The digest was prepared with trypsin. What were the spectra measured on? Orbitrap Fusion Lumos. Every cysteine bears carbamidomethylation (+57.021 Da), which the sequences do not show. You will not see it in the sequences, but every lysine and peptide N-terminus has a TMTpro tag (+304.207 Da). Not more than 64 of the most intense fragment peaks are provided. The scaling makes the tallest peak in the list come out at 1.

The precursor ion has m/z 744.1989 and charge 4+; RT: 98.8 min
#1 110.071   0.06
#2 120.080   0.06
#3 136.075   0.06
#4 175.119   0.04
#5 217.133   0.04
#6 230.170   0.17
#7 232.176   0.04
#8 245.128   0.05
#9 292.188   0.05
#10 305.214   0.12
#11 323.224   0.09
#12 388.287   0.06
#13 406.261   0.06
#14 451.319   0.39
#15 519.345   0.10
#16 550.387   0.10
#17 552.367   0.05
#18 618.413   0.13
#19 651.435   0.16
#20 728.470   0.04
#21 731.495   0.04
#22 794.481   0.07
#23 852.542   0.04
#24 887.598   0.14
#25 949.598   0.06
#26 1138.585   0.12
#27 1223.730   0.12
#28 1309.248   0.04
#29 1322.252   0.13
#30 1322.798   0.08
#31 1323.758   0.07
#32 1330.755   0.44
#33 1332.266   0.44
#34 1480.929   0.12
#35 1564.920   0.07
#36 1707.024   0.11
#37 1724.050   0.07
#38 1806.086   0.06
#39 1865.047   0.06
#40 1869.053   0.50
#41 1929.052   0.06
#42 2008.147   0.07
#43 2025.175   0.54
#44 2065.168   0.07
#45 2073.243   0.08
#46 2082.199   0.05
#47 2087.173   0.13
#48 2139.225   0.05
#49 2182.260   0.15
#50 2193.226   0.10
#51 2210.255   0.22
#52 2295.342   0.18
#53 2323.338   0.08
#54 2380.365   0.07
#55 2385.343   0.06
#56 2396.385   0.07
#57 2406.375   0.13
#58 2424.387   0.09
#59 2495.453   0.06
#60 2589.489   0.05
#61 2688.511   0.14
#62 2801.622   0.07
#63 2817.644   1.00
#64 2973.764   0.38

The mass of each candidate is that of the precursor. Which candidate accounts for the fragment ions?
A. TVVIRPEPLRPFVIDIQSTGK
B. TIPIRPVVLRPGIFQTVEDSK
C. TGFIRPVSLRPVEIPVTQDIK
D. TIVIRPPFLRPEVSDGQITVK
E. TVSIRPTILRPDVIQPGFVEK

Option D: TIVIRPPFLRPEVSDGQITVK. Matched b and y ions: 2 for A, 3 for B, 3 for C, 16 for D and 3 for E.

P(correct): 0.99
Peak labels:
y1: 451.319
y2: 550.387
y3: 651.435
y6: 949.598
y16: 2087.173
b1: 406.261
b2: 519.345
b3: 618.413
b4: 731.495
b5: 887.598
b12: 1724.050
b15: 2025.175
b16: 2082.199
b17: 2210.255
b18: 2323.338
b19: 2424.387
b10-NH3: 1480.929
b12-NH3: 1707.024
b13-NH3: 1806.086
b15-NH3: 2008.147
b16-NH3: 2065.168
b17-NH3: 2193.226
b19-H2O: 2406.375
a17: 2182.260
a18: 2295.342
a19: 2396.385
precursor: 2973.764
imm F: 120.080
tag ion: 305.214